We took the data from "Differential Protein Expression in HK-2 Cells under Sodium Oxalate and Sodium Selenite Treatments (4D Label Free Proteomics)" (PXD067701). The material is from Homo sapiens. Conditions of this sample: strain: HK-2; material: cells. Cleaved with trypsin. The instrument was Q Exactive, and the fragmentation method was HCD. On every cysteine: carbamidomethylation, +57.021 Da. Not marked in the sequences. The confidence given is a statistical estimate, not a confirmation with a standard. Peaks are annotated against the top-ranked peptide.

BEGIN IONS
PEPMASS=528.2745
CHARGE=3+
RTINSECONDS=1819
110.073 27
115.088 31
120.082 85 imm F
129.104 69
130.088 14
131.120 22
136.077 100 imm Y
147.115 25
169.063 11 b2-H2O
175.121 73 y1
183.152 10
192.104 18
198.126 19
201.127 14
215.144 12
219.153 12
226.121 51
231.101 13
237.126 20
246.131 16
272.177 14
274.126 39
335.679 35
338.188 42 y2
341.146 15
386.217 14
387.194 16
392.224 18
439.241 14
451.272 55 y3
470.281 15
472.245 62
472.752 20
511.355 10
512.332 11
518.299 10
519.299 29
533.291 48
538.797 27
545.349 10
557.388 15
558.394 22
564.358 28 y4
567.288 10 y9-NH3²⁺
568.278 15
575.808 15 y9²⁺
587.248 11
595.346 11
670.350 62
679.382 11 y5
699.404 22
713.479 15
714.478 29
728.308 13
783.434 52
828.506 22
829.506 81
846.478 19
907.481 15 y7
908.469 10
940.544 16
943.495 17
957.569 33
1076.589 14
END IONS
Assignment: EGFVDKNNDLLYR
How sure: firm, 99%
Modifications: none; Theoretical neutral mass: 1581.7787 Da; Precursor mass error: +14.5 ppm; Share of listed intensity explained: 26%; Cleavages seen: 7 of 12; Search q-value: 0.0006; Organism: Homo sapiens; Termini: one end was not made by the enzyme; Residues whose order the peaks leave open: E1-V4, D5-K6